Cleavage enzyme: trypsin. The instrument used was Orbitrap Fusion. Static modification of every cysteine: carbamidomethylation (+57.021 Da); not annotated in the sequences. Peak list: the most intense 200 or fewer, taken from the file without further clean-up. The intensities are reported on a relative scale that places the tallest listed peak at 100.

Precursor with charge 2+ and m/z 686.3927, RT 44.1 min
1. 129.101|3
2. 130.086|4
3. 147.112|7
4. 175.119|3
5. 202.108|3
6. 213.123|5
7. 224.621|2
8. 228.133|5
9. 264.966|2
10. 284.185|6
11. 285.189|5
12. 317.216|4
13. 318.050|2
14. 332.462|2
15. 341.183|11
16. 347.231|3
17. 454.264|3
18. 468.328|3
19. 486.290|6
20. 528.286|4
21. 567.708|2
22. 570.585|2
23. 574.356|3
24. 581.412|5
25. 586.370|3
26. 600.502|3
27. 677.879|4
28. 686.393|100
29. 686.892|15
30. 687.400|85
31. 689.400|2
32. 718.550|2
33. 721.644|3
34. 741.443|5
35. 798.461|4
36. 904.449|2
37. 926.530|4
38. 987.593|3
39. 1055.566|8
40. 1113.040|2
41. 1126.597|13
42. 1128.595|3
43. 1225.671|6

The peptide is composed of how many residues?
It contains 12 residues.

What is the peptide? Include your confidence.
RIVVLCGQEAVK (almost certain)

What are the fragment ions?
y1 +K	147.112
y3 +AV	317.216
y8	904.449
b4	468.328
b5 +L	581.412
b6 +C	741.443
b7 +G	798.461
b8 +Q	926.530
b9 +E	1055.566
b9++	528.286
b10 +A	1126.597
b11 +V	1225.671
y1-H2O	129.101
y1-NH3	130.086
prec-NH3++	677.879
prec++	686.393
prec++ isotope	686.892

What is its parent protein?
Cytochrome P450 2A5 (Cyp2a5, P20852), residues 77 to 88.

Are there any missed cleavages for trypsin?
1: after R1.

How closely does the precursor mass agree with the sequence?
Calculated m/z 686.3925 implies an error of +0.3 ppm.